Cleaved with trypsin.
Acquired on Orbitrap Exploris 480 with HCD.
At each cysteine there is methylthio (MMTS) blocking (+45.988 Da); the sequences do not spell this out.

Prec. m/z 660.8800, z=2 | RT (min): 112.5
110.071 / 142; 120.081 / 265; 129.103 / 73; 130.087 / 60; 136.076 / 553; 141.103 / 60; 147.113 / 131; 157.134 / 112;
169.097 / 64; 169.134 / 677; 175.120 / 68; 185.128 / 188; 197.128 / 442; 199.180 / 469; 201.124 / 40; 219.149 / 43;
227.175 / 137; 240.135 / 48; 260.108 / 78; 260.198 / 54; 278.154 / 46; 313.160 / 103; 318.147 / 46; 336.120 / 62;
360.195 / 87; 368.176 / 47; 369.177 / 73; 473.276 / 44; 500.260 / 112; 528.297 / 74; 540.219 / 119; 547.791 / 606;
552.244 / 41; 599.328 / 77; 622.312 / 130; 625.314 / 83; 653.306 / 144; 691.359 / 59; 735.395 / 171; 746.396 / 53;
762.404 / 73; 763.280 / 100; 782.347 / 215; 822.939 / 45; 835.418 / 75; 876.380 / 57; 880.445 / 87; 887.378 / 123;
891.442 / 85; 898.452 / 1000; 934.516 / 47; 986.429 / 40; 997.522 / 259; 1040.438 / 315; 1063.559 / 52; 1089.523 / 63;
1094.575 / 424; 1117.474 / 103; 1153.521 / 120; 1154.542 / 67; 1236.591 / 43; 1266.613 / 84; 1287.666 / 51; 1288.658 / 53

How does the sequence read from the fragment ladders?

The precursor at m/z 660.8800 with charge 2+ has a neutral mass of 1319.745 Da.

Series: y; read from: C-terminus; start: water plus a proton (19.018):
y1 147.113: +128.095 = K
y2 260.198: +113.085 = L/I
y ion 622.312: +362.114 = a gap that this step does not resolve
y ion 735.395: +113.083 = L/I
y ion 898.452: +163.057 = Y
y ion 997.522: +99.070 = V
y ion 1094.575: +97.053 = P
From the final y ion to the whole peptide (MH+): 226.18 = maybe L/I + L/I

Result: [226.18 Da]PVYL[362.114 Da]LK, incomplete where a mass is shown. L = Leu or Ile.

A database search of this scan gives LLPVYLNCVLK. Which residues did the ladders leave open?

- LL: calculated 226.168, observed 226.18
- NC(mmts)V: calculated 362.108, observed 362.114
The peptide's calculated mass is 1319.735 Da.

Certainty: 99%
Interpreted peaks: 129.103: y1-H2O, 130.087: y1-NH3, 136.076: Y immonium, 147.113: y1, 169.134: PV-CO internal, 197.128: PV internal, 199.180: a2, 227.175: b2, 260.198: y2, 360.195: PVY internal, 473.276: LPVY internal, 547.791: y9++, 622.312: y5, 735.395: y6, 898.452: y7, 997.522: y8, 1094.575: y9